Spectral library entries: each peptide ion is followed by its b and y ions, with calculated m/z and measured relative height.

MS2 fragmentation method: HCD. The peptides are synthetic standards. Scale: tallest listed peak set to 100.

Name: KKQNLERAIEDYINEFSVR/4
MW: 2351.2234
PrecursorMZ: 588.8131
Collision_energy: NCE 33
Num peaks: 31
129.102 10 b2++
175.119 11 y1
181.113 1 y3++
254.648 2 y4++
257.197 2 b2
274.187 4 y2
361.219 32 y3
361.221 32 b9+++
376.190 2 y6++
385.256 1 b3
404.235 1 b10+++
432.732 1 y7++
442.577 8 b11+++
449.267 1 b7++
484.785 1 b8++
496.932 1 b12+++
508.288 37 y4
541.327 4 b9++
605.849 6 b10++
612.383 1 b5
615.655 1 b15+++
637.330 21 y5
663.362 88 b11++
741.425 1 b6
744.894 100 b12++
751.373 55 y6
801.436 16 b13++
858.457 7 b14++
864.457 2 y7
922.979 3 b15++
1325.717 1 b11

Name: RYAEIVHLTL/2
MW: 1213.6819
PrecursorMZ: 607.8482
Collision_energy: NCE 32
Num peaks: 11
132.102 4 y1
233.150 7 y2
366.706 2 b6++
435.235 85 b7++
483.293 5 y4
491.777 18 b8++
520.251 7 b4
542.301 17 b9++
633.336 17 b5
732.404 100 b6
869.463 24 b7

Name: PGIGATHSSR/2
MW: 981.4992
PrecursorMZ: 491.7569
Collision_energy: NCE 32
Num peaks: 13
155.081 62 b2
175.119 10 y1
268.166 15 b3
349.183 11 y3
358.178 27 y7++
414.720 20 y8++
443.230 23 y9++
486.242 14 y4
587.290 22 y5
658.327 19 y6
715.348 100 y7
828.432 29 y8
885.454 68 y9

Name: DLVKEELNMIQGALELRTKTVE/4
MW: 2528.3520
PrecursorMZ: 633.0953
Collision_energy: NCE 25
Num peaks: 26
148.060 13 y1
229.118 9 b2
328.187 2 b3
423.756 3 y7++
448.921 5 y12+++
471.251 9 b8++
486.616 9 y13+++
488.277 2 y8++
530.296 6 y14+++
536.771 13 b9++
568.310 3 y15+++
580.338 3 y10++
593.313 7 b10++
608.848 40 y11++
657.342 2 b11++
672.878 100 y12++
714.367 4 b6
729.420 29 y13++
734.731 5 y19+++
767.754 12 y20+++
794.774 3 b21+++
794.940 10 y14++
827.451 6 b7
851.961 2 y15++
941.494 14 b8
1072.534 12 b9

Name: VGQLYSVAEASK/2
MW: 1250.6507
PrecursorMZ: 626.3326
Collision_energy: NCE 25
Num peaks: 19
147.113 8 y1
157.097 12 b2
234.145 7 y2
285.156 90 b3
305.182 11 y3
398.240 31 b4
427.716 3 y8++
434.225 10 y4
505.262 24 y5
548.288 18 y10++
561.303 16 b5
576.798 8 y11++
604.330 17 y6
648.335 4 b6
691.362 66 y7
818.441 3 b8
854.425 100 y8
967.509 46 y9
1152.589 17 y11

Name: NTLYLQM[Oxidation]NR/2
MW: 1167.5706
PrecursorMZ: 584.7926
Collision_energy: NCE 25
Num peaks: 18
175.119 2 y1
216.098 37 b2
289.162 4 y2
329.182 29 b3
339.174 2 y5++
420.705 7 y6++
436.197 11 y3
477.247 18 y7++
492.245 11 b4
527.771 5 y8++
564.256 36 y4
605.329 3 b5
677.340 58 y5
733.388 1 b6
840.403 100 y6
880.423 1 b7
953.487 44 y7
1054.535 1 y8

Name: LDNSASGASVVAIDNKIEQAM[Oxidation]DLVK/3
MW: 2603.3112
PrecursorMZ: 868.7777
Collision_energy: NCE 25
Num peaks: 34
147.113 4 y1
229.118 23 b2
246.181 2 y2
343.161 18 b3
359.265 4 y3
430.193 16 b4
474.292 2 y4
501.230 16 b5
588.262 5 b6
621.328 2 y5
652.848 6 y11++
692.365 10 y6
710.361 8 y12++
716.321 3 b8
766.903 5 y13++
802.422 15 y14++
820.423 6 y7
828.434 1 b17++
851.956 18 y15++
901.490 10 y16++
945.006 25 y17++
949.466 6 y8
980.525 12 y18++
1001.490 2 b11
1009.035 45 y19++
1052.551 100 y20++
1062.550 6 y9
1088.070 41 y21++
1131.586 20 y22++
1188.607 22 y23++
1246.121 8 y24++
1304.688 3 y11
1419.715 4 y12
1603.836 2 y14

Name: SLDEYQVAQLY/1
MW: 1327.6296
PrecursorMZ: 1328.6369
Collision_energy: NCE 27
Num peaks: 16
182.081 2 y1
201.123 1 b2
295.165 2 y2
316.150 5 b3
423.224 4 y3
445.193 17 b4
494.261 3 y4
593.329 6 y5
608.256 24 b5
721.388 12 y6
736.315 55 b6
835.383 100 b7
884.451 5 y7
906.420 61 b8
1034.479 59 b9
1147.563 88 b10

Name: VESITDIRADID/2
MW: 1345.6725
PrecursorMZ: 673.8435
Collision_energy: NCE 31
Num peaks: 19
134.045 3 y1
229.118 62 b2
247.129 4 y2
316.150 29 b3
429.234 1 b4
459.730 1 y8++
530.282 2 b5
550.783 5 b10++
589.294 12 y5
645.309 1 b6
702.378 63 y6
817.405 26 y7
914.494 2 b8
918.453 85 y8
985.531 7 b9
1031.537 23 y9
1100.558 16 b10
1118.569 100 y10
1247.611 11 y11